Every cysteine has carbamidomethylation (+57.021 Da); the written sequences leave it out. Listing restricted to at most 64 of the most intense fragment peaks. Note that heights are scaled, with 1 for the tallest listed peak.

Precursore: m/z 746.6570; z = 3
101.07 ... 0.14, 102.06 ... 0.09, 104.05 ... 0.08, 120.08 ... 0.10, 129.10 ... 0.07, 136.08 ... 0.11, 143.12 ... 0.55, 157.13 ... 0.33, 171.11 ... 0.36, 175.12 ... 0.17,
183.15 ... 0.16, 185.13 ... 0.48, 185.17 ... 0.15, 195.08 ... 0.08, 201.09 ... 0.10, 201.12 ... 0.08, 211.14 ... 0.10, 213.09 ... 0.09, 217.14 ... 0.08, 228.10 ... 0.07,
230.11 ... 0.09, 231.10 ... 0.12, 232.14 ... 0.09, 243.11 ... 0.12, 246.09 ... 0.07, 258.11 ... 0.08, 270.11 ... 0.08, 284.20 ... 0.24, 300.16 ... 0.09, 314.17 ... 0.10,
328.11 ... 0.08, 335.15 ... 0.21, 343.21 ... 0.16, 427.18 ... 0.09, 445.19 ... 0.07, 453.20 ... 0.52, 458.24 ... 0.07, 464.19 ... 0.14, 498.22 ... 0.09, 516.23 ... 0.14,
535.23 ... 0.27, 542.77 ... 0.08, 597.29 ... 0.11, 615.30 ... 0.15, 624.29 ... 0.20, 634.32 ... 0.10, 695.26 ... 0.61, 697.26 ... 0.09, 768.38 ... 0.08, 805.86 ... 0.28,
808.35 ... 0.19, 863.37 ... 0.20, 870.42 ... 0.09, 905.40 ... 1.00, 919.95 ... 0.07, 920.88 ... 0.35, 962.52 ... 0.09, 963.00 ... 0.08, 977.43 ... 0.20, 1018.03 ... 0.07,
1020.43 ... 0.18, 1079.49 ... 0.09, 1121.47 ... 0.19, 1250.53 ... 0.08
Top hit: AVETDVMNQETDPLCAECR, probability 99%
Molecular formula: C88H144N26O36S3
Monoisotopic mass: 2236.9399 Da
Precursor mass error: +4.2 ppm
Protein's organism: Homo sapiens
Precursor neutral mass: 2236.949 Da
Fragment ions: imm Q (101.07); imm E (102.06); imm M (104.05); a2 (143.12); b2 (171.11); y1 (175.12); internal PL-CO (183.15); internal AE (201.09); internal PL (211.14); internal DP (213.09); internal QE-CO (230.11); internal ET (231.10); internal NQ (243.11); internal MN (246.09); internal QE (258.11); b3 (300.16); y2 (335.15); internal VETD (445.19); y7++ (453.20); y3 (464.19); b5-H2O (498.22); b5 (516.23); y4 (535.23); b6-H2O (597.29); b6 (615.30); y5 (695.26); y6 (808.35); y7 (905.40); y8 (1020.43); y9 (1121.47); y10 (1250.53)

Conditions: Species of origin: Homo sapiens. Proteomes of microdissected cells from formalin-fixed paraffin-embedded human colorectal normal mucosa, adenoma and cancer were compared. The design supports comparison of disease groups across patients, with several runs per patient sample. Experimental condition: material: colorectal tissue, microdissected cells (FFPE); clinical group: adenoma. Proteins were cut into peptides with trypsin. Fragmented by HCD.